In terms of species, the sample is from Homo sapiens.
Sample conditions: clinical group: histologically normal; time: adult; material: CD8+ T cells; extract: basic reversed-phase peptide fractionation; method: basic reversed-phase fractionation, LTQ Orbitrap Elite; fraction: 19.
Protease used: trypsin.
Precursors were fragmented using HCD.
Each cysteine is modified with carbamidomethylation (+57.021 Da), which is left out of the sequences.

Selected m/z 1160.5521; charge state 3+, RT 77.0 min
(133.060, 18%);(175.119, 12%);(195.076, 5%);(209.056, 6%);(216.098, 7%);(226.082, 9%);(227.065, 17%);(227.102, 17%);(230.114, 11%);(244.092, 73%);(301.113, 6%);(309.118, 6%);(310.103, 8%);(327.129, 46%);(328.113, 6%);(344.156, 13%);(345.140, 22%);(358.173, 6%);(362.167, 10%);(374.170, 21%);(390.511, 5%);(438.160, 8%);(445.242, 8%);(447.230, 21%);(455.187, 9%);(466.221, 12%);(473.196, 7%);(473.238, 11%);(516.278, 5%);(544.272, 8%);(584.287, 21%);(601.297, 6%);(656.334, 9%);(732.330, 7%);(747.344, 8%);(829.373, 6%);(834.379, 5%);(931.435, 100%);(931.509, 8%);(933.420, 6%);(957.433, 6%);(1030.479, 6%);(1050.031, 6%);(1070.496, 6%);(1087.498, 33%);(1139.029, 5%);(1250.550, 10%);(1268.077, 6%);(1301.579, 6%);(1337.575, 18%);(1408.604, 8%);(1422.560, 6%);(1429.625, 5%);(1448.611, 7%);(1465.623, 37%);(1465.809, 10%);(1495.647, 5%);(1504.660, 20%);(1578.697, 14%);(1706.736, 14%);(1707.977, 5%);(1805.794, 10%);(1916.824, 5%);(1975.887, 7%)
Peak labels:
- 175.119: y1 +R
- 447.230: y4 +GNT
- 584.287: y5 +H
- 747.344: y6 +Y
- 834.379: y7 +S
- 931.435: y8 +P
- 466.221: y8²⁺
- 544.272: y10²⁺ +GV
- 244.092: b2 +DQ
- 345.140: b3 +T
- 473.196: b4 +Q
- 1070.496: y10-NH3
- 226.082: b2-H2O
- 227.065: b2-NH3
- 327.129: b3-H2O
- 328.113: b3-NH3
- 455.187: b4-H2O
- 216.098: a2
- 227.102: internal PE
- 230.114: internal QT
- 301.113: internal GQD
- 358.173: internal QTQ
- 374.170: internal PEF
- 473.238: internal PEFV
- 601.297: internal PEFVAG
ID: DQTQPEFVAGMGQDGIVQLGASYGVPSYHGNTR
Certainty: highly likely
Modified residues: none | Elemental formula: C150H227N43O51S | Calculated monoisotopic mass: 3478.6212 Da | Mass error: +3.8 ppm | Matched intensity: 55% | Protein match: Immunoglobulin superfamily member 2 (CD101, Q93033) | Location: 453-485 | Taxon: Homo sapiens | Measured neutral mass: 3478.634 Da